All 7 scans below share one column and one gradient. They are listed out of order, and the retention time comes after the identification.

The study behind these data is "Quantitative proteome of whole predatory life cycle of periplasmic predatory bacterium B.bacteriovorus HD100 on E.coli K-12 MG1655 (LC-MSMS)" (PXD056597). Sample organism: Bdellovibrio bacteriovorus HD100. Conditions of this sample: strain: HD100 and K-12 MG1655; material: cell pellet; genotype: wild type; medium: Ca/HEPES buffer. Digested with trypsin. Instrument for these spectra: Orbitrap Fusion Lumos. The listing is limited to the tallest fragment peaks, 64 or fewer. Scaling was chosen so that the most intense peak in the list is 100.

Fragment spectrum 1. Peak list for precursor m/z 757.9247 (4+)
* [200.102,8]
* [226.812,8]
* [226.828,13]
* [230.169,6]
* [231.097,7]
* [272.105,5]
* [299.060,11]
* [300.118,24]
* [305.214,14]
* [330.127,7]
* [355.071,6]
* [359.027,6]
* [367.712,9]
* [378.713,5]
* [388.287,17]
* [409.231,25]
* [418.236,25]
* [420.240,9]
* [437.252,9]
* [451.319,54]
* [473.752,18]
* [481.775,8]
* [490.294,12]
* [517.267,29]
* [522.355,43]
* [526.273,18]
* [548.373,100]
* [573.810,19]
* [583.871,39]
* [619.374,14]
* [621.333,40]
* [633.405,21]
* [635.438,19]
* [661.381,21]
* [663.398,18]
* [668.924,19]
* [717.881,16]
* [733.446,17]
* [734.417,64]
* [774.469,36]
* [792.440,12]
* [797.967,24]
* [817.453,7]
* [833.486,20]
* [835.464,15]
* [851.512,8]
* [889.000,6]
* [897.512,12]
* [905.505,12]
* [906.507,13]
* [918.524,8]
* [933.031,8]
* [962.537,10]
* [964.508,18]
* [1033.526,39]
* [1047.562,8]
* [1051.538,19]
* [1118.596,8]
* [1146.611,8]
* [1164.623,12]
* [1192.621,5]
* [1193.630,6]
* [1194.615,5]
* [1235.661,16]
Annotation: 451.319 -> y1, 548.373 -> y2, 663.398 -> y3, 583.871 -> y5^2, 633.405 -> y6^2, 668.924 -> y7^2, 733.446 -> y8^2, 797.967 -> y9^2, 833.486 -> y10^2, 897.512 -> y11^2, 933.031 -> y12^2, 490.294 -> b2, 621.333 -> b3, 734.417 -> b4, 835.464 -> b5, 964.508 -> b6, 1051.538 -> b7, 1164.623 -> b8, 1235.661 -> b9, 889.000 -> y11-NH3^2, 817.453 -> b5-H2O, 1033.526 -> b7-H2O, 1146.611 -> b8-H2O, 200.102 -> internal AQ, 231.097 -> internal TE, 330.127 -> internal AEE, 619.374 -> internal AK[TMTpro]D, 305.214 -> whole tag
Leading candidate: [TMTpro]-QGMITESLAQAEEAVAK[TMTpro]DPK[TMTpro]
How sure: 0.99
Another precursor seems to contribute: [TMTpro]-GELGIMGTELNSELAK[TMTpro] (3+), giving 522.355 -> y2, 635.438 -> y3, 661.381 -> b4, 774.469 -> b5, 851.512 -> y5, 905.505 -> b6, 1192.621 -> b9
Retention time: 83.0 min

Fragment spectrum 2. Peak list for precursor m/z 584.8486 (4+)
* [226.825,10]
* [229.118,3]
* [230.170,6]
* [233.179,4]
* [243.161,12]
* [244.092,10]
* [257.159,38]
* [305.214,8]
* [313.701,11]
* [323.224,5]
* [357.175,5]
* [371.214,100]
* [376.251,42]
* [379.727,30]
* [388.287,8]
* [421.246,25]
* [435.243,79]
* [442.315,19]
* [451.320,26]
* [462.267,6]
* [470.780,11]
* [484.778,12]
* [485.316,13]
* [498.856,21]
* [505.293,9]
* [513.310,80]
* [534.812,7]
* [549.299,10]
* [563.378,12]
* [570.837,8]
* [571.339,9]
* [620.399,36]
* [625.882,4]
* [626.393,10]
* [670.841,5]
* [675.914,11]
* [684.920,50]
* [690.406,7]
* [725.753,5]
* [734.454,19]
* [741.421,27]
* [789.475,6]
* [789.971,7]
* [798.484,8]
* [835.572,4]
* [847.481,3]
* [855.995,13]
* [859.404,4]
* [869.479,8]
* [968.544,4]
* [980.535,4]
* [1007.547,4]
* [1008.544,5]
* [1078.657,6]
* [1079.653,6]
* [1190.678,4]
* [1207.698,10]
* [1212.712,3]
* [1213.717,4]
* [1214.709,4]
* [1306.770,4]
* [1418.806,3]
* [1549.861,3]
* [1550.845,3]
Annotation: 451.320 -> y1, 442.315 -> y2^2, 498.856 -> y3^2, 563.378 -> y4^2, 620.399 -> y5^2, 684.920 -> y6^2, 734.454 -> y7^2, 798.484 -> y8^2, 855.995 -> y9^2, 376.251 -> b1, 513.310 -> b2, 257.159 -> b2^2, 626.393 -> b3, 313.701 -> b3^2, 741.421 -> b4, 371.214 -> b4^2, 869.479 -> b5, 435.243 -> b5^2, 968.544 -> b6, 484.778 -> b6^2, 549.299 -> b7^2, 670.841 -> b9^2, 675.914 -> y6-H2O^2, 789.475 -> y8-H2O^2, 789.971 -> y8-NH3^2, 847.481 -> y9-NH3^2, 485.316 -> a2, 229.118 -> internal ID, 244.092 -> internal DQ, 357.175 -> internal IDQ, 305.214 -> whole tag
Leading candidate: [TMTpro]-AHIDQVENELK[TMTpro]K[TMTpro]
How sure: 0.99
Retention time: 57.5 min

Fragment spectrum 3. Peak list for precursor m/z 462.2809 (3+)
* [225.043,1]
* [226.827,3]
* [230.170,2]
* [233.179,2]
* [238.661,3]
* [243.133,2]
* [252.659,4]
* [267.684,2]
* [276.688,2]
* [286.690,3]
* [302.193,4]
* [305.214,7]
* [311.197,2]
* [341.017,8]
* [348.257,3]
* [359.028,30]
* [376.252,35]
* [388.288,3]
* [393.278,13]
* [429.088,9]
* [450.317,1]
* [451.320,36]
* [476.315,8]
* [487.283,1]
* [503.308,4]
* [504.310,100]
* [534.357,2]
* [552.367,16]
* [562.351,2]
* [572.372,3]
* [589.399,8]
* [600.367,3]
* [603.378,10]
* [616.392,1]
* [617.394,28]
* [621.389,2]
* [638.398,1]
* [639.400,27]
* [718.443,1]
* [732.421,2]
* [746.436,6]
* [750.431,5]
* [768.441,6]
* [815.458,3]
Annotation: 451.320 -> y1, 552.367 -> y2, 276.688 -> y2^2, 639.400 -> y3, 768.441 -> y4, 376.252 -> b1, 504.310 -> b2, 617.394 -> b3, 746.436 -> b4, 534.357 -> y2-H2O, 267.684 -> y2-H2O^2, 621.389 -> y3-H2O, 311.197 -> y3-H2O^2, 750.431 -> y4-H2O, 487.283 -> b2-NH3, 600.367 -> b3-NH3, 815.458 -> b5-H2O, 348.257 -> a1, 476.315 -> a2, 589.399 -> a3, 718.443 -> a4, 243.133 -> internal IE, 305.214 -> whole tag
Leading candidate: [TMTpro]-AQIESTK[TMTpro]
How sure: 0.98
Retention time: 42.5 min

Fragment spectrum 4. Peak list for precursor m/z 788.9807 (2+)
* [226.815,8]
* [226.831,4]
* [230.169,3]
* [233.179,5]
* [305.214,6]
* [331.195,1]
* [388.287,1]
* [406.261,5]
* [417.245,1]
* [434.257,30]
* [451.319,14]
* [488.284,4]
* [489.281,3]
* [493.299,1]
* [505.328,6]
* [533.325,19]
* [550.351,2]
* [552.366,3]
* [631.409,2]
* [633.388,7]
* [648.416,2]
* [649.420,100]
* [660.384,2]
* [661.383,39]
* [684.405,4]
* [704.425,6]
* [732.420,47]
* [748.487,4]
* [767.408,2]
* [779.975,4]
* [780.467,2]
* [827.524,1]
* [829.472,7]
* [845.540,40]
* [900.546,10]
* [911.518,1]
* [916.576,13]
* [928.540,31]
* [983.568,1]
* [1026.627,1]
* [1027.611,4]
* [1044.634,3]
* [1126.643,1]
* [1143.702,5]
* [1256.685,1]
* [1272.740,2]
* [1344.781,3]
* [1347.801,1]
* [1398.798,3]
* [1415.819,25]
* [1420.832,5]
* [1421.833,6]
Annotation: 451.319 -> y1, 552.366 -> y2, 649.420 -> y3, 748.487 -> y4, 845.540 -> y5, 916.576 -> y6, 1044.634 -> y7, 1143.702 -> y8, 434.257 -> b1, 533.325 -> b2, 661.383 -> b3, 732.420 -> b4, 829.472 -> b5, 928.540 -> b6, 1126.643 -> b8, 631.409 -> y3-H2O, 827.524 -> y5-H2O, 1026.627 -> y7-H2O, 1027.611 -> y7-NH3, 911.518 -> b6-NH3, 406.261 -> a1, 505.328 -> a2, 633.388 -> a3, 704.425 -> a4, 900.546 -> a6, 779.975 -> parent-H2O^2, 780.467 -> parent-NH3^2, 305.214 -> whole tag
Leading candidate: [TMTpro]-EVQAPVPTK[TMTpro]
How sure: 0.99
Retention time: 53.4 min

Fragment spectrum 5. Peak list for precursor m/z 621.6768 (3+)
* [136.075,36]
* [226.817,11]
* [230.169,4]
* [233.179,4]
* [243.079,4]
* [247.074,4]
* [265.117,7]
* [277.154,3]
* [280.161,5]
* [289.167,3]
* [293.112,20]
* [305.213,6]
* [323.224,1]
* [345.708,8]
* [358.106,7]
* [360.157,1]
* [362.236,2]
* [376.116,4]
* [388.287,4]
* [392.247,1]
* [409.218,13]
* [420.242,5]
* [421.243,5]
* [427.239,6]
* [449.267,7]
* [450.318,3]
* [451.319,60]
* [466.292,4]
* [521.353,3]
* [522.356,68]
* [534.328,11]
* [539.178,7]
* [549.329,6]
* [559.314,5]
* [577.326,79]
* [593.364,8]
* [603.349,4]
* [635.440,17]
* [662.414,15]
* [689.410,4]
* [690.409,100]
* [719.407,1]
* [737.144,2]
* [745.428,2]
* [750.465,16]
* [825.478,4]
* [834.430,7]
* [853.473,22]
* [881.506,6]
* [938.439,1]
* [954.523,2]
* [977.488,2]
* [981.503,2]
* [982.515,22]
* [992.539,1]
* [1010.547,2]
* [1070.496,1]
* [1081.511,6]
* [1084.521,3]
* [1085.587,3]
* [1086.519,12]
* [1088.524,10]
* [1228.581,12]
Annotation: 451.319 -> y1, 522.356 -> y2, 635.440 -> y3, 750.465 -> y4, 881.506 -> y5, 1010.547 -> y6, 362.236 -> b1, 449.267 -> b2, 577.326 -> b3, 690.409 -> b4, 853.473 -> b5, 982.515 -> b6, 1228.581 -> b8, 992.539 -> y6-H2O, 559.314 -> b3-H2O, 549.329 -> a3, 662.414 -> a4, 825.478 -> a5, 954.523 -> a6, 247.074 -> internal MD, 265.117 -> internal YE-CO, 277.154 -> internal IY, 293.112 -> internal YE, 358.106 -> internal EMD-H2O, 360.157 -> internal MDL, 376.116 -> internal EMD, 539.178 -> internal YEMD, 136.075 -> imm(Y), 305.213 -> whole tag
Leading candidate: [TMTpro]-GSQIYEMDLAK[TMTpro]
How sure: 0.99
Retention time: 68.5 min

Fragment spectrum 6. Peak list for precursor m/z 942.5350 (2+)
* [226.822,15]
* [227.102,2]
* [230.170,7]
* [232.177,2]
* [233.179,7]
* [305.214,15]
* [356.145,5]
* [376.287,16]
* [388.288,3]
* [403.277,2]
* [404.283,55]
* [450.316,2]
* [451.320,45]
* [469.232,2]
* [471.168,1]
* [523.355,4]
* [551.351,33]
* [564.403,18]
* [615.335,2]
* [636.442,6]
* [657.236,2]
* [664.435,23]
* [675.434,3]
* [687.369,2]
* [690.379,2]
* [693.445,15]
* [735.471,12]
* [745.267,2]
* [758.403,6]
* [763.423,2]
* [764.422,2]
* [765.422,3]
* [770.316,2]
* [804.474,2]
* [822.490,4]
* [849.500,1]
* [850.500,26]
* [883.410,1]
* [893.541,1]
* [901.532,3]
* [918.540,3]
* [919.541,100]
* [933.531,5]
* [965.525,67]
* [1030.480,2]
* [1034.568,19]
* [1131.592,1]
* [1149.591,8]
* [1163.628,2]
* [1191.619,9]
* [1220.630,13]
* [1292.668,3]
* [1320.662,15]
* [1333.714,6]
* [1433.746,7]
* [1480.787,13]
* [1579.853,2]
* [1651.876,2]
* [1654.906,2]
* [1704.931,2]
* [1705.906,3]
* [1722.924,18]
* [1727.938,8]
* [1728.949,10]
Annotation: 451.320 -> y1, 564.403 -> y2, 693.445 -> y3, 822.490 -> y4, 919.541 -> y5, 1034.568 -> y6, 1149.591 -> y7, 1220.630 -> y8, 1333.714 -> y9, 1480.787 -> y10, 404.283 -> b1, 551.351 -> b2, 664.435 -> b3, 735.471 -> b4, 850.500 -> b5, 965.525 -> b6, 1191.619 -> b8, 1320.662 -> b9, 1433.746 -> b10, 675.434 -> y3-H2O, 804.474 -> y4-H2O, 901.532 -> y5-H2O, 1131.592 -> y7-H2O, 376.287 -> a1, 523.355 -> a2, 636.442 -> a3, 1163.628 -> a8, 1292.668 -> a9, 933.531 -> parent-H2O^2, 227.102 -> internal PE, 356.145 -> internal PEE, 469.232 -> internal PEEI, 471.168 -> internal DPEE, 305.214 -> whole tag
Leading candidate: [TMTpro]-VFLADDPEEIK[TMTpro]
How sure: 0.99
Retention time: 77.4 min

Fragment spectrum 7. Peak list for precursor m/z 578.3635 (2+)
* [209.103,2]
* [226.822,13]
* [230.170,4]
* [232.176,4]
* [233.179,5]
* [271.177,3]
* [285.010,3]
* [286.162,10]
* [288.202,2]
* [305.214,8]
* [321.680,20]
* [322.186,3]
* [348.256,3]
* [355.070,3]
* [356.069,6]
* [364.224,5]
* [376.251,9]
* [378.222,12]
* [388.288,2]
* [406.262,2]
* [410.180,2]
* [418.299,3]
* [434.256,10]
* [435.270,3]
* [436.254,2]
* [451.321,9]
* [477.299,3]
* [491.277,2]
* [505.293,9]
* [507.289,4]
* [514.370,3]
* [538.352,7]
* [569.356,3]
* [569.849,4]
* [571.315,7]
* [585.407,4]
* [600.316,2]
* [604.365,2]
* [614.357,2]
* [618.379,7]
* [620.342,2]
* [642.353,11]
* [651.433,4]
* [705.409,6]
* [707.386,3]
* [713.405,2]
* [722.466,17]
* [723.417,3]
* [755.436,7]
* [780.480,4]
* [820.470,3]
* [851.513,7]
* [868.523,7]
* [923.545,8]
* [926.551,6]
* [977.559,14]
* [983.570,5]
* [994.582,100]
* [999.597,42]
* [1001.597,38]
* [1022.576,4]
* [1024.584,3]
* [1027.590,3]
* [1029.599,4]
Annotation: 288.202 -> y2, 514.370 -> y4, 585.407 -> y5, 722.466 -> y6, 434.256 -> b1, 571.315 -> b2, 642.353 -> b3, 755.436 -> b4, 378.222 -> b4^2, 868.523 -> b5, 271.177 -> y2-NH3, 406.262 -> a1, 614.357 -> a3, 569.356 -> parent-H2O^2, 569.849 -> parent-NH3^2, 305.214 -> whole tag
Leading candidate: [TMTpro]-EHAILLR
How sure: 0.95
Retention time: 46.5 min